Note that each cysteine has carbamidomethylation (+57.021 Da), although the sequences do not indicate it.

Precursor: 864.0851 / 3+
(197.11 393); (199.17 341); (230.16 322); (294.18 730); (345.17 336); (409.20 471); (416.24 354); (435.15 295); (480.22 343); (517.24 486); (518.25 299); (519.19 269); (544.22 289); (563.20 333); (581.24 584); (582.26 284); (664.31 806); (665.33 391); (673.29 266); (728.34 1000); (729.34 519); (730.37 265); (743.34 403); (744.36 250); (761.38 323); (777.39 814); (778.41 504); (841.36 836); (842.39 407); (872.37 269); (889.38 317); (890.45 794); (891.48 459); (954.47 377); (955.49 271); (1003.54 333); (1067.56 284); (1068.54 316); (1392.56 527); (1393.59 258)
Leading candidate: ELGFDQAQM(ox)TDASLLILFTADM(ox)K
Posterior probability: 0.99
Modifications: oxidation on M9 and oxidation on M22
Theoretical neutral mass: 2589.2342 Da
Error: -0.3 ppm
Matched intensity: 47%
Cleavages seen: 10 of 22
Order not fixed by the main ion series: E1-A7, M9-L14, M22-K23
Identified fragments: 728.34 y6; 841.36 y7; 294.18 y2; 581.24 y5; 729.34 y6 13C; 409.20 y3; 842.39 y7 13C; 743.34 b7-H2O; 954.47 y8; 480.22 y4; 761.38 b7; 889.38 b8; 544.22 b5-H2O; 1067.56 y9; 582.26 y5 13C; 955.49 y8 13C; 872.37 b8-NH3; 673.29 b6-NH3

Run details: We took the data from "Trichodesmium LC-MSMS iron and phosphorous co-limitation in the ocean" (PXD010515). This sample is of Trichodesmium erythraeum IMS101 origin. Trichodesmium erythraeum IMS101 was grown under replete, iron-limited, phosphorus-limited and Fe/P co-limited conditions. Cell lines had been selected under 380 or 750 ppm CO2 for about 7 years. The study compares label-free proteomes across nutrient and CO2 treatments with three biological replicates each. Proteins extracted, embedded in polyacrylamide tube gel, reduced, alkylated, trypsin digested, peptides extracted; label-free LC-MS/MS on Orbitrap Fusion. Digestion: trypsin. Run on Orbitrap Fusion. Expect fragment mass errors of up to 0.5 m/z.